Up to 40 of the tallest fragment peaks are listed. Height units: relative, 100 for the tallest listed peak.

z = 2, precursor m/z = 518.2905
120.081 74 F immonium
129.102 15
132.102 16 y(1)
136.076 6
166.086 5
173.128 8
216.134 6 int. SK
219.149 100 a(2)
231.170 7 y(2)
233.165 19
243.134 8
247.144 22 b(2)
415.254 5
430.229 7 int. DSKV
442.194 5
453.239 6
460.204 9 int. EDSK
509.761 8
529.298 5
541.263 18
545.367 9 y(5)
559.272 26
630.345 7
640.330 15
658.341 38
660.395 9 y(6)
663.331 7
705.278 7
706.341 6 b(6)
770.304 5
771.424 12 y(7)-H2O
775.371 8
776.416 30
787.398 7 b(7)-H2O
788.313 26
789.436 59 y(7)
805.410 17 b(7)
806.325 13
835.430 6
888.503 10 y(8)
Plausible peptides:
#1 FVEDSKVVL [0.99]
PTMs: none
Molecular formula: C48H78N10O15
Calculated mass: 1034.5648 Da
Mass error: +1.6 ppm
Matched intensity: 55%
Cleavages seen: 7 of 8
Species: Homo sapiens
Observed mass: 1034.566 Da
Stretches of unproven order: S5-K6

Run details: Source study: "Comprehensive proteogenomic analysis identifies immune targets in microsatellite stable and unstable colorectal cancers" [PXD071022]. The sample comes from Homo sapiens. Sample conditions: material: primary tumor tissue (rectum); clinical group: rectum adenocarcinoma; extract: HLA class I peptides (W6/32 immunoprecipitation). The peptides under study were measured in the absence of a protease digestion step. The measurements were made on Orbitrap Ascend.